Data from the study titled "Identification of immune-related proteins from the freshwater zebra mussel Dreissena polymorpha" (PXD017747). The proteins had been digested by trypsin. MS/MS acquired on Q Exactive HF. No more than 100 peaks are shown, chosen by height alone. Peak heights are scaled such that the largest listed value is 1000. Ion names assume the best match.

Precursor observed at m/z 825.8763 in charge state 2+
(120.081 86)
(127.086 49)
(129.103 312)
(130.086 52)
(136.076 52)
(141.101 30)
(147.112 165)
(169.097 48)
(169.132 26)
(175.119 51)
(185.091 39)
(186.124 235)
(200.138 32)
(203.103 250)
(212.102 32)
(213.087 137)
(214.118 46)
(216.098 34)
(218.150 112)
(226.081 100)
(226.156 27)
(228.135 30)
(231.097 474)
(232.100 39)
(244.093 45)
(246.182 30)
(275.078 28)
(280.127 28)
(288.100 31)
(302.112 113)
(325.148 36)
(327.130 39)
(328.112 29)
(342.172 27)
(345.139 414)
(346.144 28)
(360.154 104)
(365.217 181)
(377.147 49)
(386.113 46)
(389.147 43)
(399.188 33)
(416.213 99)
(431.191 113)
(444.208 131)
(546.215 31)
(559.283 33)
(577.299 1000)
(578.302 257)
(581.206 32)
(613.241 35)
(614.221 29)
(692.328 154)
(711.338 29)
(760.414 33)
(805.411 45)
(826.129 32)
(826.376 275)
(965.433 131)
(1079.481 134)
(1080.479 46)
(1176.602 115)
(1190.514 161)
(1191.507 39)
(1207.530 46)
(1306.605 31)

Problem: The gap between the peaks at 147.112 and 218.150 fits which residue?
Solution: For a gap of 71.038, the match is alanine (A), with residue mass 71.037.

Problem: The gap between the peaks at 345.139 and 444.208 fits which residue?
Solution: Gap 99.069: valine (V), residue mass 99.068.

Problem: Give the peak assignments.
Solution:
147.11 → y(1)
218.15 → y(2)
365.22 → y(3)
577.30 → y(5)
692.33 → y(6)
805.41 → y(7)
965.43 → y(8)
1079.48 → y(9)
1207.53 → y(10)
1306.61 → y(11)
231.10 → b(2)
345.14 → b(3)
444.21 → b(4)
129.10 → y(1)-H2O
130.09 → y(1)-NH3
200.14 → y(2)-H2O
559.28 → y(5)-H2O
1190.51 → y(10)-NH3
213.09 → b(2)-H2O
327.13 → b(3)-H2O
328.11 → b(3)-NH3
203.10 → a(2)
416.21 → a(4)
186.12 → internal NV-CO
214.12 → internal NV
216.10 → internal EN-CO
226.08 → internal EN-H2O
228.14 → internal VQ
244.09 → internal EN
275.08 → internal NC(cam)
360.15 → internal PDF
389.15 → internal C(cam)LD
431.19 → internal PDFA
120.08 → immonium F
232.10 → b(2) iso1
346.14 → b(3) iso1
578.30 → y(5) iso1
1080.48 → y(9) iso1

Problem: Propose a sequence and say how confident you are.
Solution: TENVQNC(cam)LDPDFAK (prob. 99%)

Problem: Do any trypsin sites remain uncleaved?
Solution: None were missed.

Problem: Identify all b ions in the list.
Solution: b2, b3 and b4.